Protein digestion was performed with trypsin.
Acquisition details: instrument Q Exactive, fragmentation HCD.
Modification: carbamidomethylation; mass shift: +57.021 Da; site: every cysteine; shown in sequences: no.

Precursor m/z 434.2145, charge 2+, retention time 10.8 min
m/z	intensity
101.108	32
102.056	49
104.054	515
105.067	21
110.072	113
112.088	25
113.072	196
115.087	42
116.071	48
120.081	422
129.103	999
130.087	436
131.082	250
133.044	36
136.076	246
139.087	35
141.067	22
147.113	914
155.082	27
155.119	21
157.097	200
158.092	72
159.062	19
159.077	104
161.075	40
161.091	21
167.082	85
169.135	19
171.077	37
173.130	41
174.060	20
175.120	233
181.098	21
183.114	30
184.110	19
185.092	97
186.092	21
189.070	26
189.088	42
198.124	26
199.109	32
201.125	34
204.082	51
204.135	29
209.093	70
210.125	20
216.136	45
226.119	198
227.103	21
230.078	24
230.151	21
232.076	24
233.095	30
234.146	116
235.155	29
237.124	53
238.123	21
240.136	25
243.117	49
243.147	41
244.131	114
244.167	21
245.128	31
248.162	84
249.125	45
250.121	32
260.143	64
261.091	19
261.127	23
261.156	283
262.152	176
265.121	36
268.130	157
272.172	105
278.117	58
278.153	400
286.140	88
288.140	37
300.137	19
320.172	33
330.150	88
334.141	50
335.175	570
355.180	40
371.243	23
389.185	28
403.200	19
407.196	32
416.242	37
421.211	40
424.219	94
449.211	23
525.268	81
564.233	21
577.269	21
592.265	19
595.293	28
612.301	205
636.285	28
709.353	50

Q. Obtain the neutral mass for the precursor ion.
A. Neutral mass: 866.414 Da; formula: (m/z − 1.00728) × 2.

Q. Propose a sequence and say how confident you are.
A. GTPSTYNK, confident, 99%

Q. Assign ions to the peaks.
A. 101.108 -> immonium K, 129.103 -> y1-H2O, 130.087 -> y1-NH3, 131.082 -> a2, 136.076 -> immonium Y, 141.067 -> b2-H2O, 147.113 -> y1, 159.077 -> b2, 243.147 -> y2-H2O, 244.131 -> y2-NH3, 261.156 -> y2, 268.130 -> internal TPS-H2O, 286.140 -> internal TPS, 355.180 -> y6²⁺, 407.196 -> y3-NH3, 424.219 -> y3, 525.268 -> y4, 612.301 -> y5, 709.353 -> y6

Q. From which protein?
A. SD07650p (Argl, Q960C6), residues 353 to 360 (shared; other genes: 2).